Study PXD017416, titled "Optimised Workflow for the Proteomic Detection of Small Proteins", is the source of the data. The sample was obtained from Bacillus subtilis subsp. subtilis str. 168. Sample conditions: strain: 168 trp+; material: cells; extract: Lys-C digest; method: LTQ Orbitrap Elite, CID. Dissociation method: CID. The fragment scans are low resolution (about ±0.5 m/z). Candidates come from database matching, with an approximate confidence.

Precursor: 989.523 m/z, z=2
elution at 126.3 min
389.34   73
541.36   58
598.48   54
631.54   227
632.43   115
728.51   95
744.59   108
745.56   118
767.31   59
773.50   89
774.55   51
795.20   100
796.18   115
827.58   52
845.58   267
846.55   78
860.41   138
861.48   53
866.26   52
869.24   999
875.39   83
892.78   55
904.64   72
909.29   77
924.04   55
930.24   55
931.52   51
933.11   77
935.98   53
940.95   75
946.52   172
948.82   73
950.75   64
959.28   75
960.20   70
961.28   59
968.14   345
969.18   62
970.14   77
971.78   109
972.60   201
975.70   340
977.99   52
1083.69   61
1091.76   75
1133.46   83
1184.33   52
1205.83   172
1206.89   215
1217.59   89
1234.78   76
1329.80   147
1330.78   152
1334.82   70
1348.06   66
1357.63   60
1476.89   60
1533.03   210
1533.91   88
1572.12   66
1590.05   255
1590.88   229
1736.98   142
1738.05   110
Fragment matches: 631.54 = y5, 744.59 = y6, 845.58 = y7, 1091.76 = y9, 1205.83 = y10, 1334.82 = y11, 1533.03 = y13, 1590.05 = y14, 1736.98 = y15, 869.24 = y15++, 904.64 = y16++, 389.34 = b3, 773.50 = b7, 1234.78 = b11, 1476.89 = b13, 827.58 = y7-H2O, 975.70 = y8-NH3, 1329.80 = b12-H2O, 1330.78 = b12-NH3, 745.56 = a7, 632.43 = y5 isotope, 774.55 = b7 isotope, 846.55 = y7 isotope, 1533.91 = y13 isotope, 1738.05 = y15 isotope
ID: (cam)-IAFGPTENVFTIENLQK - 0.70
Precursor neutral mass: 1977.031 Da